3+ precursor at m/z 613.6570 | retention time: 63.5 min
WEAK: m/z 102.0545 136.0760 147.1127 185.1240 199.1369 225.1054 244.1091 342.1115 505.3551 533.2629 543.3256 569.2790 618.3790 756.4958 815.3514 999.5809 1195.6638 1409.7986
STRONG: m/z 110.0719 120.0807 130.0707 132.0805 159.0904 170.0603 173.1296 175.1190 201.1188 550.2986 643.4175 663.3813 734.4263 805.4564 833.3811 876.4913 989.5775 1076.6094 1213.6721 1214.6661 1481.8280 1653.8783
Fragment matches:
175.1190: y1
550.2986: y4
663.3813: y5
734.4263: y6
805.4564: y7
876.4913: y8
989.5775: y9
1076.6094: y10
1213.6721: y11
1409.7986: y13
244.1091: b2
1195.6638: y11-H2O
110.0719: Imm-H
120.0807: Imm-F
159.0904: Imm-W
1214.6661: y11 iso1
Proposed peptide: WGDAPVHSIAAALFLDR
Probability: 0.99
Formula: C85H127N23O23 | Cleavages seen: 11 of 16 | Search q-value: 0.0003

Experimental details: Protease: trypsin.